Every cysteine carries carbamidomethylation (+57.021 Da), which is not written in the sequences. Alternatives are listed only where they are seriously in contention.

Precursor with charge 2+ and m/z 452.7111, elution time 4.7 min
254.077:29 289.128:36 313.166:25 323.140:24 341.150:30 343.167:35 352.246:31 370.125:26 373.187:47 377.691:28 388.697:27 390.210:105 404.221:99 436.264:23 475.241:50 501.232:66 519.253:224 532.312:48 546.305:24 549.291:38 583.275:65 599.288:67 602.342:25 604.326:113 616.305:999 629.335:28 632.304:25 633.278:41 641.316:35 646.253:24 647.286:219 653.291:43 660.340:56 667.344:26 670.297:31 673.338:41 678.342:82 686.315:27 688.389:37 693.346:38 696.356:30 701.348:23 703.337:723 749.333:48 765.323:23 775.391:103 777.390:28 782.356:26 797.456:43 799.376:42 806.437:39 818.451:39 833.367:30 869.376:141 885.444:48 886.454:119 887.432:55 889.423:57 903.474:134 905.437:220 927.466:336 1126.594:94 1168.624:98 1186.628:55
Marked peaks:
  390.210 y3 +NTR
  519.253 y4 +E
  616.305 y5 +P
  703.337 y6 +S
  373.187 y3-NH3
  501.232 y4-H2O
  599.288 y5-NH3
  686.315 y6-NH3
  343.167 y6-H2O²⁺
  799.376 y7-H2O
Putative peptide: SNSPENTR
ID confidence: near certain
Molecular formula: C34H57N13O16 | Calculated mass: 903.4046 Da | Precursor error: +3.3 ppm | Explained intensity: 42% | Bond coverage: 4 of 7 | From protein: Phospholipid phosphatase-related protein type 4 (Plppr4, Q7TME0) | Residues: 744-751 | Protein's organism: Mus musculus | Neutral mass: 903.408 Da | Order taken from the database: S1-N2, N6-R8

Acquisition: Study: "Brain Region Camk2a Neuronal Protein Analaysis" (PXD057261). Taxonomy: Mus musculus. Camk2a+ excitatory neurons in mice were labelled in vivo with a cell-type-specific BONCAT tool (mutant PheRS expressed under Camk2a-Cre), brain regions were dissected, and labelled nascent proteins were enriched and analysed by LC-MS. These runs compare cortex from a BONCAT transgenic mouse with a wild-type background control to identify labelled neuronal proteins. Brain tissue sonicated in urea/SDS lysis buffer, lipid and nucleic acid removal, pre-clearing, enrichment of azide-labelled proteins on DBCO agarose beads, digestion, desalting; nanoElute C18 25 cm, 32 min gradient, timsTOF Pro DDA-PASEF. Sample conditions: extract: BONCAT-labelled protein enrichment (DBCO beads). The digest was prepared with trypsin. Which instrument? timsTOF Pro.